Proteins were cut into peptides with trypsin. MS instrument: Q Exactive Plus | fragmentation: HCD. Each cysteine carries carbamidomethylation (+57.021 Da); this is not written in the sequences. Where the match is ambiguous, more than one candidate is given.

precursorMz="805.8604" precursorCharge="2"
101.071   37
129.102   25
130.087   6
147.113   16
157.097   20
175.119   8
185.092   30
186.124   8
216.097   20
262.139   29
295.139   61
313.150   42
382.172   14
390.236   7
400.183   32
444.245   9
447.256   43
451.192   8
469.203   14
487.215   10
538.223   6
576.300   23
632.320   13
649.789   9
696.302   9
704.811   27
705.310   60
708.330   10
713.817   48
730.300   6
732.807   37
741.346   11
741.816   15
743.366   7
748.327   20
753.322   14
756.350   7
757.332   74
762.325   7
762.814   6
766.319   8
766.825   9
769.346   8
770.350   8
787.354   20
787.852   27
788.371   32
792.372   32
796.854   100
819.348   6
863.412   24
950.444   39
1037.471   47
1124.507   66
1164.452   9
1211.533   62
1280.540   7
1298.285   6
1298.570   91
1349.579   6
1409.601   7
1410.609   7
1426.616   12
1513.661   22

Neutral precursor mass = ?
By the relation M = (m/z − 1.00728) × 2, M is 1609.706 Da.

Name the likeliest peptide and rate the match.
  PSQSSSSSASEEGKDK: 0.99

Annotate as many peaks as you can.
101.071: imm(Q) | 129.102: y1-H2O | 130.087: y1-NH3 | 147.113: y1 | 157.097: a2 | 185.092: b2 | 186.124: GK internal | 216.097: SQ internal | 262.139: y2 | 295.139: b3-H2O | 313.150: b3 | 382.172: b4-H2O | 390.236: y3 | 400.183: b4 | 447.256: y4 | 469.203: b5-H2O | 487.215: b5 | 576.300: y5 | 649.789: y13^2 | 704.811: y14-H2O^2 | 705.310: y14-NH3^2 | 713.817: y14^2 | 730.300: b8-H2O | 732.807: b15^2 | 748.327: y15-H2O^2 | 757.332: y15^2 | 792.372: y7 | 796.854: precursor-H2O^2 | 819.348: b9 | 863.412: y8 | 950.444: y9 | 1037.471: y10 | 1124.507: y11 | 1164.452: b12 | 1211.533: y12 | 1298.570: y13 | 1349.579: b14 | 1409.601: y14-NH3 | 1410.609: y14-NH3 isotope | 1426.616: y14 | 1513.661: y15

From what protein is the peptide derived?
TPX2 C-terminal domain-containing protein (AXG93_517s1340, A0A176VI50), residues 574 to 589.

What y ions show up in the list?
y1, y2, y3, y4, y5, y7, y8, y9, y10, y11, y12, y13, y14 and y15.

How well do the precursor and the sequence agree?
m/z calculated: 805.8606. Resulting error: -0.3 ppm.